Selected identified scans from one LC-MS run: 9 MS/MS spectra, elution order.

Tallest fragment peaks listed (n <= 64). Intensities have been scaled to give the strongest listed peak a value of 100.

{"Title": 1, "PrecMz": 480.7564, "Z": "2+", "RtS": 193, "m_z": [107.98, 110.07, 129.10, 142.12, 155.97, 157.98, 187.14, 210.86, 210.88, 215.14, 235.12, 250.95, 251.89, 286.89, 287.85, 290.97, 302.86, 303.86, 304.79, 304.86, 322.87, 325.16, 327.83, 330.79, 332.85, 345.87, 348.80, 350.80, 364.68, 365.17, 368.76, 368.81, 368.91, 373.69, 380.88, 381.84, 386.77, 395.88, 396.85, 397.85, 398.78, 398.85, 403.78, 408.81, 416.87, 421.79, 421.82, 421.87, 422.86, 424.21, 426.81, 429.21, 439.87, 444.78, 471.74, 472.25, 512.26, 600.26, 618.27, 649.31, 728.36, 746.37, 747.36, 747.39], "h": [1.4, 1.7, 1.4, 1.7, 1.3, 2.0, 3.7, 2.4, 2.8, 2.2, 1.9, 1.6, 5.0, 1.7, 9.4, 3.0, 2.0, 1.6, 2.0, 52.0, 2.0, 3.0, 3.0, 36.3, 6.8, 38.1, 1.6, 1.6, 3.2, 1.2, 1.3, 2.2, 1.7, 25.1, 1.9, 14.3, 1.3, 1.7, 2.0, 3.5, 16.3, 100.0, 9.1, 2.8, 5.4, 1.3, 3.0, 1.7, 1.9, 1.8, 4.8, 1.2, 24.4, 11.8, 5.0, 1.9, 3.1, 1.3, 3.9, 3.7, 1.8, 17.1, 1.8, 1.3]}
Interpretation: LTPHNNHK
How sure: 90%
Matched peaks:
ion	m/z
y6²⁺	373.69
y6	746.37
precursor-H2O²⁺	471.74
a2	187.14
y5	649.31
y4	512.26
y5²⁺	325.16
b2	215.14
y7²⁺	424.21
Imm-H	110.07
y1-H2O	129.10
y6-NH3²⁺	365.17

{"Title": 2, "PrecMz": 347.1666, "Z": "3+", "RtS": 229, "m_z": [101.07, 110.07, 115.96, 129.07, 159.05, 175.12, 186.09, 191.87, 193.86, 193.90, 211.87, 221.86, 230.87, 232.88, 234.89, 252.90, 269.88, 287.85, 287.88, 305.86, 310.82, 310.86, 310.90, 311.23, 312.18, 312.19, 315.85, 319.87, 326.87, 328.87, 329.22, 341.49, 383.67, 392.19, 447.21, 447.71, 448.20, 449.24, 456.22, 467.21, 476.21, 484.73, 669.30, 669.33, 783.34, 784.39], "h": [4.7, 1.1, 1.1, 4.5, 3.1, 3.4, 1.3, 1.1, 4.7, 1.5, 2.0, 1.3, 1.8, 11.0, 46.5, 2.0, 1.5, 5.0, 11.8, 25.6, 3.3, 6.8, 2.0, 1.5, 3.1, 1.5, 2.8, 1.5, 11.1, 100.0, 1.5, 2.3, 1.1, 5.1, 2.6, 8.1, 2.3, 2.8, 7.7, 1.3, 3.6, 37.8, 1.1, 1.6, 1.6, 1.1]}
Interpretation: AGQNGYHHR
How sure: 99%
Matched peaks:
ion	m/z
y8²⁺	484.73
y7-NH3²⁺	447.71
y7²⁺	456.22
y6²⁺	392.19
a2	101.07
b2	129.07
y8-NH3²⁺	476.21
y1	175.12
y2	312.18
y3	449.24
precursor-NH3³⁺	341.49
y5	669.33
Imm-H	110.07
y6-NH3²⁺	383.67

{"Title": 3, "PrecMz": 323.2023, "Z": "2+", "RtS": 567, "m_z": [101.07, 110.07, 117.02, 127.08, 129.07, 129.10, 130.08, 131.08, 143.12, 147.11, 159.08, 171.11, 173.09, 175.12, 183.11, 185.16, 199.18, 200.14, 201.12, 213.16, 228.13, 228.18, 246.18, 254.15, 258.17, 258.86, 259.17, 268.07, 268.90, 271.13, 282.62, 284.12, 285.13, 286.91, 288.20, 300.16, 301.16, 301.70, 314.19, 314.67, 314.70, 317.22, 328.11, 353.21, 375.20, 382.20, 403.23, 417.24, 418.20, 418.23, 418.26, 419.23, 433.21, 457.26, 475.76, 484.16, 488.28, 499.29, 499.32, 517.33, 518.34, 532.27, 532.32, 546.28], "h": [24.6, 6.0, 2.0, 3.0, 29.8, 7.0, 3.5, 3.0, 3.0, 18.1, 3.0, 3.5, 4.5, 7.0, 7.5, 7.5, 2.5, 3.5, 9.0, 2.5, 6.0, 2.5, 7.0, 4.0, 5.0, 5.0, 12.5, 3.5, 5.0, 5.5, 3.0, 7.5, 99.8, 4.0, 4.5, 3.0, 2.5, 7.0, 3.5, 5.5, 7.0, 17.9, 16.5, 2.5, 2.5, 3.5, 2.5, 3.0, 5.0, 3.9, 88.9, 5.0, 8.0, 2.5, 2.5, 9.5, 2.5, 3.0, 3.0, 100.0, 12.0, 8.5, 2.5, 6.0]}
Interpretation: GAVTAVK
How sure: 95%
Matched peaks:
ion	m/z
y5	517.33
y4	418.26
b2	129.07
a2	101.07
y1	147.11
y3	317.22
y5²⁺	259.17
y4-NH3²⁺	201.12
y1-H2O	129.10
y2	246.18
b3	228.13
TA internal	173.09
AV internal	171.11
precursor-H2O²⁺	314.19
b5-H2O	382.20
AV-CO internal	143.12
b6	499.29
y5-H2O	499.32

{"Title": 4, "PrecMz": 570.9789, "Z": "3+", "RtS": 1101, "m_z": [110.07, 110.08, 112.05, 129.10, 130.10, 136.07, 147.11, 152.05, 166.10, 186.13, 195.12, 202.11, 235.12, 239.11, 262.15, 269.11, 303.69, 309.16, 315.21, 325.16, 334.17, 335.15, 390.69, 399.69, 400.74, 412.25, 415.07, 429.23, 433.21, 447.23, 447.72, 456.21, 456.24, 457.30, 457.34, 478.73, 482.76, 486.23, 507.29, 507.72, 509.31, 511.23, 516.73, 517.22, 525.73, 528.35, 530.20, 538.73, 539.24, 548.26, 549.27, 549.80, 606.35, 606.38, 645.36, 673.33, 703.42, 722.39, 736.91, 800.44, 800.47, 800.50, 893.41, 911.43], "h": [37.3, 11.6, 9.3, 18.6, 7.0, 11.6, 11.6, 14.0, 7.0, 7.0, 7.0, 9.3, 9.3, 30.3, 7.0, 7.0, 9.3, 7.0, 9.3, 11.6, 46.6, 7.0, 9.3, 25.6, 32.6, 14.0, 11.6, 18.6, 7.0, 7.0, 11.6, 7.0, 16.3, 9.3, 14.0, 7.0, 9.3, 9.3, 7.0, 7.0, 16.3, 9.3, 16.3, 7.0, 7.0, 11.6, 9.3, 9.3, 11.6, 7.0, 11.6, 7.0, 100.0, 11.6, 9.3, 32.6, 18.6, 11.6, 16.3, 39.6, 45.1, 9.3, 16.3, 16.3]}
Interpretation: HTPPPHMIPPPPPPAK
How sure: 99%
Matched peaks:
ion	m/z
y6	606.35
b6²⁺	334.17
y8	800.47
Imm-H	110.07
y8²⁺	400.74
b2	239.11
b7²⁺	399.69
PPPH internal	429.23
y7	703.42
b8²⁺	456.24
y5	509.31
y14²⁺	736.91
y4	412.25
y1	147.11
b6-H2O²⁺	325.16
y6²⁺	303.69
b4	433.21
b8-H2O²⁺	447.23

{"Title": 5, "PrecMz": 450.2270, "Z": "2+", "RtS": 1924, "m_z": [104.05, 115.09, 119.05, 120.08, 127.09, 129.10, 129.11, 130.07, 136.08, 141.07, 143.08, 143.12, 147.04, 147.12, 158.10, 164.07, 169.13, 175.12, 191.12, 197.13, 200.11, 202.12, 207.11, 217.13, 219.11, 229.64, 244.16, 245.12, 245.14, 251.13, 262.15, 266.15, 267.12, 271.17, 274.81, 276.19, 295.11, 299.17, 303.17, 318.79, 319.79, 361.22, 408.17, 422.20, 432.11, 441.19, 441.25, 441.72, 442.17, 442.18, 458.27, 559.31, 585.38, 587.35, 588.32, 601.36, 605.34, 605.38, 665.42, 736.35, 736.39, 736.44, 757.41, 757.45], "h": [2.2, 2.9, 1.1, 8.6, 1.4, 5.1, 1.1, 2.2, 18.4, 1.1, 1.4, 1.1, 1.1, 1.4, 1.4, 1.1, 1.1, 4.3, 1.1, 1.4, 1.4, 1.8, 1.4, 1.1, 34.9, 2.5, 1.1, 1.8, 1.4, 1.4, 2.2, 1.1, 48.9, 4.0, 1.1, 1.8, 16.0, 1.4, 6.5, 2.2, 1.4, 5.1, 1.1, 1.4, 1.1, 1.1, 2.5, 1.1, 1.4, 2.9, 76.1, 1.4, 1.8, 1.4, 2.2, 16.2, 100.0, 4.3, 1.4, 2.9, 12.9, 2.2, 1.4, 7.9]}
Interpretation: YMFPVSR
How sure: 99%
Matched peaks:
ion	m/z
y5	605.34
y4	458.27
a2	267.12
Imm-Y	136.08
b2	295.11
y6	736.39
Imm-F	120.08
y5²⁺	303.17
y3	361.22
y1	175.12
b3	442.18
y4²⁺	229.64
y4-NH3	441.25
Imm-M	104.05
y2	262.15
y5-NH3	588.32
PV internal	197.13
PV-CO internal	169.13

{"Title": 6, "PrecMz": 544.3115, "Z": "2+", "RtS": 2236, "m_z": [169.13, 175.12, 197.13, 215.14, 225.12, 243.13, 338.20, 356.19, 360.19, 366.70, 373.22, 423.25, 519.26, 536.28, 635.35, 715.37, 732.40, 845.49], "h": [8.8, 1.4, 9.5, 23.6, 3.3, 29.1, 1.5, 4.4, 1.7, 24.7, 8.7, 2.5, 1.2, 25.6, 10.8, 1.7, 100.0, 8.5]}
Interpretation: ELLPVYPTR
How sure: 99%
Matched peaks:
ion	m/z
y6	732.40
b2	243.13
y4	536.28
y6²⁺	366.70
a2	215.14
y5	635.35
PV internal	197.13
PV-CO internal	169.13
y3	373.22
y7	845.49
y3-NH3	356.19
b2-H2O	225.12
y7²⁺	423.25
PVY internal	360.19
y6-NH3	715.37
b3-H2O	338.20
y1	175.12

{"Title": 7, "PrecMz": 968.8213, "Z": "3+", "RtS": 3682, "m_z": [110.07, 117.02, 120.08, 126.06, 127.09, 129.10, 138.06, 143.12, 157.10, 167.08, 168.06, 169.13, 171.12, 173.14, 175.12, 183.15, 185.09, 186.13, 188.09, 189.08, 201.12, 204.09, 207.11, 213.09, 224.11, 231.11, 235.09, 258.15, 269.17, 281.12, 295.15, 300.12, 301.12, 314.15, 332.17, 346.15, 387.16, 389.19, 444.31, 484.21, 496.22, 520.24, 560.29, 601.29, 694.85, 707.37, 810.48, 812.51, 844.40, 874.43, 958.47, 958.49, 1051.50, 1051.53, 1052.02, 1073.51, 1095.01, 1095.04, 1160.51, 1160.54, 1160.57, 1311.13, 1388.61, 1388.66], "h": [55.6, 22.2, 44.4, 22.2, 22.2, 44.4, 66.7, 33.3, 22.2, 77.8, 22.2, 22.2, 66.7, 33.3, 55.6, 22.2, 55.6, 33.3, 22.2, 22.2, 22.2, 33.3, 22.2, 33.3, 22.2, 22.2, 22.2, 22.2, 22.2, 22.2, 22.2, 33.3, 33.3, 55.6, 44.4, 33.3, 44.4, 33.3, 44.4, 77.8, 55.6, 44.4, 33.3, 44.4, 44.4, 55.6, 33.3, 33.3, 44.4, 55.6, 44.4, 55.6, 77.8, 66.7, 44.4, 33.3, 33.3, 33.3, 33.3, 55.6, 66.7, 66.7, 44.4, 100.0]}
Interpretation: GILPSFTSPDSLTSIDLSDNHFSGGLAR
How sure: 90%
Matched peaks:
ion	m/z
y13	1388.66
y20²⁺	1051.50
y25²⁺	1311.13
Imm-H	110.07
y1	175.12
y25³⁺	874.43
y9	958.49
y11	1160.54
Imm-F	120.08
PSFTS internal	520.24
a2	143.12
SPD internal	300.12
y10	1073.51
y21²⁺	1095.04

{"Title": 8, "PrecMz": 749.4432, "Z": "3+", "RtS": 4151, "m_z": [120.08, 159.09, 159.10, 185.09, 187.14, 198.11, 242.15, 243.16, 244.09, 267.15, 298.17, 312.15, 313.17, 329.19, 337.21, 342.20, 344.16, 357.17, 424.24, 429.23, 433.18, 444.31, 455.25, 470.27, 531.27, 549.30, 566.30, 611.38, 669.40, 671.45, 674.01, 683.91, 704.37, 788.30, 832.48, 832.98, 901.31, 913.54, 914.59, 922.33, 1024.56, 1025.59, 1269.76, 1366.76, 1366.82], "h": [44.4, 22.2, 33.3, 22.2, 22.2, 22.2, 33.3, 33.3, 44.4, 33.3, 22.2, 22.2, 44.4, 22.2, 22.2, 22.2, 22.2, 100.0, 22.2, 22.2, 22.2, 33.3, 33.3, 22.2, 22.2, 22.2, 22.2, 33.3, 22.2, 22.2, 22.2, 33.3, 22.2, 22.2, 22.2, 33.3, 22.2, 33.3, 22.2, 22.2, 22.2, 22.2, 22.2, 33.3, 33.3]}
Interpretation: IQDLISPLPGWIIESLKPVK
How sure: 90%
Matched peaks:
ion	m/z
b3	357.17
b2	242.15
y12²⁺	683.91
y15²⁺ 13C	832.98
y12	1366.82
b4	470.27
y6	671.45
y15²⁺	832.48
y11	1269.76

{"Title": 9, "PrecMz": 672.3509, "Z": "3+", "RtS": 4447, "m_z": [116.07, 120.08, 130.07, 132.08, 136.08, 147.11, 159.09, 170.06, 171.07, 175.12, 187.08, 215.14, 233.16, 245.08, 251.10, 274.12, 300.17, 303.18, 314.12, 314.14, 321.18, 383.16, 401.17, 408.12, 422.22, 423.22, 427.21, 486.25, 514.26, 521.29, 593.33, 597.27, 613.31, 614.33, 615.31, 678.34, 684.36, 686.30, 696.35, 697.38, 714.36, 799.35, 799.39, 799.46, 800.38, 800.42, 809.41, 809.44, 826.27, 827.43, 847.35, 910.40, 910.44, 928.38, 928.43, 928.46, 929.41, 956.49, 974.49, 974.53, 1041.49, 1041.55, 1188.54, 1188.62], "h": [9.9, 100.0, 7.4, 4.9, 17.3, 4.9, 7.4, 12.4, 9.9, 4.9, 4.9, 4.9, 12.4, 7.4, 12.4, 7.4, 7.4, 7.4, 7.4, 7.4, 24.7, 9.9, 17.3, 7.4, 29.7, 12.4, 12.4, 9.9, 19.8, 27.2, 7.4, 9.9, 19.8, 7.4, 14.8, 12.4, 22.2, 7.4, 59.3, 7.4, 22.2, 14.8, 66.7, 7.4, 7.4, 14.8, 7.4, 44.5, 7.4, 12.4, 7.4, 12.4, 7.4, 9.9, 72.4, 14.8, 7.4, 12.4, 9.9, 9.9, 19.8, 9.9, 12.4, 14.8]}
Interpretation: SPSEIVTIFIEDYVTSSK
How sure: 99%
Matched peaks:
ion	m/z
Imm-F	120.08
y8	928.43
y7	799.39
b7-H2O	696.35
b8-H2O	809.44
y4	422.22
y5	521.29
y3	321.18
y6	684.36
b7	714.36
b6	613.31
y9	1041.49
Imm-Y	136.08
b4	401.17
y8-H2O	910.40
b9-H2O	956.49
b4-H2O	383.16
b9	974.53
ED internal	245.08
PSE internal	314.14
y1	147.11
TI internal	215.14

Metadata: The sample derives from Cannabis sativa. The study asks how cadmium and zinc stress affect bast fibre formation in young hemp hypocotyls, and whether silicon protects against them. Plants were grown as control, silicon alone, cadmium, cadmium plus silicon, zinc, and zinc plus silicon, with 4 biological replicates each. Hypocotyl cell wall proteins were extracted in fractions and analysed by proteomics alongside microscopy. The sample: material: hypocotyl; treatment: cadmium + silicon. Protein cleavage by trypsin. MS instrument: TripleTOF 6600 | fragmentation: CID.